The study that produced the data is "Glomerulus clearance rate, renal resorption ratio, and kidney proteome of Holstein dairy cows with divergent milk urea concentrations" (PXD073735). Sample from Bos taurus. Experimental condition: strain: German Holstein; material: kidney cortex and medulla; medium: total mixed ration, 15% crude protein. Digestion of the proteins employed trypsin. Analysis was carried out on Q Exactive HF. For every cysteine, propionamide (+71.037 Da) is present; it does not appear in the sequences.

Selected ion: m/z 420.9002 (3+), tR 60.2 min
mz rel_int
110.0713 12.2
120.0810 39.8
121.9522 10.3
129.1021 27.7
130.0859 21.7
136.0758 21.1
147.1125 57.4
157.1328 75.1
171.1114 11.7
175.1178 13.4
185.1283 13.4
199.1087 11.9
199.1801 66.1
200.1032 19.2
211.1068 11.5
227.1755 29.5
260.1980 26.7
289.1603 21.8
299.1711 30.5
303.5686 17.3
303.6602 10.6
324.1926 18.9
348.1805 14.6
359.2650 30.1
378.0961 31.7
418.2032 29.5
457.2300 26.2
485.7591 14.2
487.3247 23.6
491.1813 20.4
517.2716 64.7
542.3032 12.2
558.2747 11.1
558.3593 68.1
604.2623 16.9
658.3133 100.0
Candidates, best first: {"LIDDM(ox)VAQVLK": 0.99}
Modified residues: oxidation on M5
Chemical formula: C55H97N13O18S
Precursor mass error: -0.6 ppm
Share of listed intensity explained: 48%
Protein: Isocitrate dehydrogenase [NADP], mitochondrial (IDH2, Q04467)
Protein's organism: Bos taurus
Stretches of unproven order: none
Assignments: 129.1021: y1-H2O, 130.0859: y1-NH3, 147.1125: y1, 199.1801: a2, 227.1755: b2, 260.1980: y2, 299.1711: int VAQ, 324.1926: b3-H2O, 359.2650: y3, 378.0961: int DDM(ox), 457.2300: b4, 487.3247: y4, 491.1813: int IDDM(ox), 558.3593: y5, 604.2623: b5